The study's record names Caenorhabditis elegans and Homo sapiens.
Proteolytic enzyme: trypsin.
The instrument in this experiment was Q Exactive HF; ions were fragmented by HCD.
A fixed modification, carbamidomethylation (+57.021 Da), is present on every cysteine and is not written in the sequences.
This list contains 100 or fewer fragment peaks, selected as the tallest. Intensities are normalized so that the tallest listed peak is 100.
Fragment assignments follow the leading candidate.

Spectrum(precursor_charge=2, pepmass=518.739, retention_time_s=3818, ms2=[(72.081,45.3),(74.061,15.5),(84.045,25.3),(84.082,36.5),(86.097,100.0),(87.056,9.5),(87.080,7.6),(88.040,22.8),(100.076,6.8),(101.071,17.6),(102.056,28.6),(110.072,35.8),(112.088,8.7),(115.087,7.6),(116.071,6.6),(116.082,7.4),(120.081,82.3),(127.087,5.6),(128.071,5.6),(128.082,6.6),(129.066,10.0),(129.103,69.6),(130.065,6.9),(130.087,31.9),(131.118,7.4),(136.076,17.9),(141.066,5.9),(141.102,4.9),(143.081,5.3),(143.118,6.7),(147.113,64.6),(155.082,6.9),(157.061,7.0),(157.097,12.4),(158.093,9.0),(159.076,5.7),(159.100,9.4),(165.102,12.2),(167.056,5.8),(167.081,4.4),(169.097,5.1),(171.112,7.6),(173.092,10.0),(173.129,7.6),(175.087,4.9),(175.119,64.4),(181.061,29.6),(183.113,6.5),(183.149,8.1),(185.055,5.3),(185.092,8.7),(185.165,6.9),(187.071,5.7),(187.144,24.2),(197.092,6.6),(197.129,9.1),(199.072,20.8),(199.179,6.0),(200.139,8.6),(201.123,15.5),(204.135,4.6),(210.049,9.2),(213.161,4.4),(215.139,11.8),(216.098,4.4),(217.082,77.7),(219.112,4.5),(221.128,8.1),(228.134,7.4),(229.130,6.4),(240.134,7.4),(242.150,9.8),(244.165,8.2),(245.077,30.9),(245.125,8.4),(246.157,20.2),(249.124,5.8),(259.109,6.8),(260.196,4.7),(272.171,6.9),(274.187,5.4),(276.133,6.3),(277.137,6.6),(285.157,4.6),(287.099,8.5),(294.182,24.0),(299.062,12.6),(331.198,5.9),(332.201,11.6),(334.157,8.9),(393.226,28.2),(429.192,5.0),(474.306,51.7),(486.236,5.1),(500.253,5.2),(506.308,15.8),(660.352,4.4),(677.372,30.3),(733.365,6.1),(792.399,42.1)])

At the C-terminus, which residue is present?
R (arginine).

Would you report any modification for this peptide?
No, none.

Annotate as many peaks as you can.
175.119 y1 | 246.157 y2 | 393.226 y3 | 506.308 y4 | 677.372 y6 | 792.399 y7 | 245.077 b2 | 158.093 y1-17 | 229.130 y2-17 | 660.352 y6-17 | 88.040 a1 | 217.082 a2 | 285.157 int GNI | 287.099 int DGN | 84.045 immonium E-18 | 86.097 immonium L/I | 87.056 immonium N | 102.056 immonium E | 112.088 immonium R-17 | 120.081 immonium F

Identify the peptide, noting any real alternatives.
  DEDGNIFAR | 0.99

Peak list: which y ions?
y1, y2, y3, y4, y6 and y7.

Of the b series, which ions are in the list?
b2.